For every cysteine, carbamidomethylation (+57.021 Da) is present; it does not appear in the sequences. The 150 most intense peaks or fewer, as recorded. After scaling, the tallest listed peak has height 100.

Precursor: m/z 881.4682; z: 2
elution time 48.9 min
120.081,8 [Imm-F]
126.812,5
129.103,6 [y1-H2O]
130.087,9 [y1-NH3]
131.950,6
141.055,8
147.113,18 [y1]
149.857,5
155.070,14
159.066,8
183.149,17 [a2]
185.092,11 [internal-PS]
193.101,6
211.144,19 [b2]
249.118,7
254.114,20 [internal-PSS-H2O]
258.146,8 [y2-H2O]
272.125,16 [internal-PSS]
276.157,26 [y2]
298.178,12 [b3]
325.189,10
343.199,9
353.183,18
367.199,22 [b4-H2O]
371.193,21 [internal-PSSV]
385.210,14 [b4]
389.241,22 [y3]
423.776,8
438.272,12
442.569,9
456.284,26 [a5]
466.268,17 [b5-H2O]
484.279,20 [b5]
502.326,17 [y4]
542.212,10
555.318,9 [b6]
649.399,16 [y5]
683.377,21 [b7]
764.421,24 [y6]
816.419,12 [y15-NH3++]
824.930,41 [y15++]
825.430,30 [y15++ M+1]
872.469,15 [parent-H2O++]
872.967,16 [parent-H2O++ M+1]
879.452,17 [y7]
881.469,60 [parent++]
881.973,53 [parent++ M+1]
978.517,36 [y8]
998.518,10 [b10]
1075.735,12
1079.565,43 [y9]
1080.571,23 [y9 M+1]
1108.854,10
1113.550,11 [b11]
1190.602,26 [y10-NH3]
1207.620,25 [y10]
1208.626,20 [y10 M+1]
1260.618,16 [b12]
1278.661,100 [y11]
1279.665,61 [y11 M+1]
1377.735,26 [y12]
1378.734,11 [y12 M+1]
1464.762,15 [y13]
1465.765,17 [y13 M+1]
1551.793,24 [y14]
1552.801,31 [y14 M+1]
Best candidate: LPSSVAQTVDDFLLEK
ID confidence: 99%
Other possibilities: none found
Theoretical neutral mass: 1760.9196 Da; Precursor mass error: +1.3 ppm; Bonds covered: 15 of 15; Species: Homo sapiens; Stretches of unproven order: none

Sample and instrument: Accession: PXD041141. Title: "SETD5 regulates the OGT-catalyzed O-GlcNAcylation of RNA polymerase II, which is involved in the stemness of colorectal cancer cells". The biological source of the sample is Homo sapiens. Experimental condition: strain: HEK293T; material: cells, anti-FLAG immunoprecipitate (SETD5 gel band); genotype: Flag-SETD5 and OGT overexpression; treatment: Thiamet-G (OGA inhibitor); extract: anti-FLAG immunoprecipitation, in-gel tryptic digest. Peptides were generated by digestion with trypsin. Fragmentation was carried out by HCD, with Orbitrap Fusion Lumos as the instrument.